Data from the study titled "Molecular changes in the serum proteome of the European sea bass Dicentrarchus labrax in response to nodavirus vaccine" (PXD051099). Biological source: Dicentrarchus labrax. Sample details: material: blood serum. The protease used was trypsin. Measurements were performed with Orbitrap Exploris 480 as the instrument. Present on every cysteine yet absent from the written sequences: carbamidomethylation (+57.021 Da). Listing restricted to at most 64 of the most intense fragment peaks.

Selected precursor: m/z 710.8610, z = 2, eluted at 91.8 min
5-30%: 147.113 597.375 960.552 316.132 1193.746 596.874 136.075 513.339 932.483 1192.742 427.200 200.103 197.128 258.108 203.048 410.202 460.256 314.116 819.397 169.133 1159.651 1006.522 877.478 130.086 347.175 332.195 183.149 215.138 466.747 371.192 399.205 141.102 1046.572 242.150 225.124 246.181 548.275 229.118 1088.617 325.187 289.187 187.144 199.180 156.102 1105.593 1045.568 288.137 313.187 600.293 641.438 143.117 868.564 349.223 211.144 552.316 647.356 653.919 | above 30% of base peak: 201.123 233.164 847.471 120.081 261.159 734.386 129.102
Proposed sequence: [+42.0106]-CLVEGAGDVAFIK
How sure: uncertain, 40%
Other contenders: something unlisted, uncertain, 60%
Fragment assignments: [(120.08, "imm. F"), (129.10, "y_1-H2O"), (130.09, "y_1-NH3"), (147.11, "y_1"), (203.05, "b_1"), (288.14, "a_2"), (316.13, "b_2"), (877.48, "y_9"), (1006.52, "y_10"), (1105.59, "y_11")]